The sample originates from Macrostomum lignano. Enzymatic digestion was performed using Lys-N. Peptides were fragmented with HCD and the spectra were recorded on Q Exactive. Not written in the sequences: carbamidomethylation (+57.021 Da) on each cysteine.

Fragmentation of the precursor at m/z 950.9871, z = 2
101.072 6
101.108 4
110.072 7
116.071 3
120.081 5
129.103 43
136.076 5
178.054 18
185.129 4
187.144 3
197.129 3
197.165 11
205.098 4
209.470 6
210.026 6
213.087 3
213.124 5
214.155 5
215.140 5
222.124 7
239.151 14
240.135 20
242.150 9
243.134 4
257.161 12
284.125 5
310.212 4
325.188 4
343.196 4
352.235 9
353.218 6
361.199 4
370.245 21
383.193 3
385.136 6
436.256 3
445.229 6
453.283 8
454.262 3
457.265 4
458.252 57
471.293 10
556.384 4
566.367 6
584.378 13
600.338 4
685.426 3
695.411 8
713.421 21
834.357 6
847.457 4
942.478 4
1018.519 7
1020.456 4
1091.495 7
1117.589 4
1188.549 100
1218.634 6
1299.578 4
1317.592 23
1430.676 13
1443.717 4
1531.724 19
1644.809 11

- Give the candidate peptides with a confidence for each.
  KQITLEPASVTCDWRP, very high, 99%

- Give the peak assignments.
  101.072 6 immonium Q
101.108 4 a(1)
110.072 7 unassigned
116.071 3 y(1)
120.081 5 unassigned
129.103 43 unassigned
136.076 5 unassigned
178.054 18 unassigned
185.129 4 unassigned
187.144 3 internal-IT-CO
197.129 3 internal-IT-H2O
197.165 11 unassigned
205.098 4 unassigned
209.470 6 unassigned
210.026 6 unassigned
213.087 3 unassigned
213.124 5 unassigned
214.155 5 internal-QI-CO
215.140 5 internal-IT
222.124 7 unassigned
239.151 14 b(2)-H2O
240.135 20 b(2)-NH3
242.150 9 internal-QI
243.134 4 internal-LE
257.161 12 b(2)
284.125 5 unassigned
310.212 4 unassigned
325.188 4 internal-QIT-H2O
343.196 4 internal-QIT
352.235 9 b(3)-H2O
353.218 6 b(3)-NH3
361.199 4 unassigned
370.245 21 b(3)
383.193 3 unassigned
385.136 6 unassigned
436.256 3 unassigned
445.229 6 unassigned
453.283 8 b(4)-H2O
454.262 3 b(4)-NH3
457.265 4 internal-ITLE
458.252 57 y(3)
471.293 10 b(4)
556.384 4 a(5)
566.367 6 b(5)-H2O
584.378 13 b(5)
600.338 4 unassigned
685.426 3 a(6)
695.411 8 b(6)-H2O
713.421 21 b(6)
834.357 6 y(6)
847.457 4 unassigned
942.478 4 precursor-NH3 2+
1018.519 7 unassigned
1020.456 4 y(8)
1091.495 7 y(9)
1117.589 4 unassigned
1188.549 100 y(10)
1218.634 6 unassigned
1299.578 4 y(11)-H2O
1317.592 23 y(11)
1430.676 13 y(12)
1443.717 4 b(13)
1531.724 19 y(13)
1644.809 11 y(14)

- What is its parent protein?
  Desmoplakin SH3 domain-containing protein (BOX15_Mlig024449g1, A0A267FF11), residues 838 to 853 (not unique: other genes encoding it, 3).

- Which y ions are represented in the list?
  y1, y3, y6, y8, y9, y10, y11, y12, y13 and y14.